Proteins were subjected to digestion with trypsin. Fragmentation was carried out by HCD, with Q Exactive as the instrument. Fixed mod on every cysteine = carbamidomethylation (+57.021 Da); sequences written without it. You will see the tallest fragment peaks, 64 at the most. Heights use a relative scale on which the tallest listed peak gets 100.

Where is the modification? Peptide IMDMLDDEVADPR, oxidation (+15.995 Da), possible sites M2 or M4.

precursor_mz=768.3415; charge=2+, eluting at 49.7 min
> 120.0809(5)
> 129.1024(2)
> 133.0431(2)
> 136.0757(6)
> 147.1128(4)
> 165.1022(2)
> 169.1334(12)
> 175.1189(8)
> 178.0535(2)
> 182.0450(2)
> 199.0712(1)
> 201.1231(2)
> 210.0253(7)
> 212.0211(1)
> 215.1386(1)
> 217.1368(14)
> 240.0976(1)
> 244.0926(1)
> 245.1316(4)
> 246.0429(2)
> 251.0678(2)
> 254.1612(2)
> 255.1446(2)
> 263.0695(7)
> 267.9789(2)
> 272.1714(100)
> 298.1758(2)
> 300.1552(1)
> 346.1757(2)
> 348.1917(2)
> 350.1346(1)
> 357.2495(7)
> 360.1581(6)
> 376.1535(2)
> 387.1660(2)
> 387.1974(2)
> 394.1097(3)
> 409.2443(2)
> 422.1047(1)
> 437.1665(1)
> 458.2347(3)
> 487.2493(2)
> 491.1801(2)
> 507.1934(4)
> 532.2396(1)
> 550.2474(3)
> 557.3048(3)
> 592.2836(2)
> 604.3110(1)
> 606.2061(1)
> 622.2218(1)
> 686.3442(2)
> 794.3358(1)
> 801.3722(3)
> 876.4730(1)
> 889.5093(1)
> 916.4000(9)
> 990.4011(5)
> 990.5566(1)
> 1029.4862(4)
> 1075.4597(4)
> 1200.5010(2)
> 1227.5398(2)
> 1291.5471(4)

Localized to M4: IMDM[+15.9949]LDDEVADPR. b2 at 245.1316, b3 at 360.1581 and y11 at 1291.5471: consistent with M4, not with M2.

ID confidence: 99%
Labelled peaks: {"y2": 272.17, "a2": 217.14, "y8": 916.40, "y1": 175.12, "internal DM[+15.9949]": 263.07, "b3": 360.16, "y9": 1029.49, "y11": 1291.55, "b2": 245.13, "b4": 507.19, "y4": 458.23, "y7": 801.37, "internal MDM[+15.9949]": 394.11, "y5": 557.30, "internal DM[+15.9949]L": 376.15, "y2-NH3": 255.14, "y6": 686.34, "y11-CH4SO": 1227.54, "internal DM[+15.9949]LD": 491.18, "y2-H2O": 254.16, "b11-CH4SO": 1200.50, "y3": 387.20, "internal EVA": 300.16}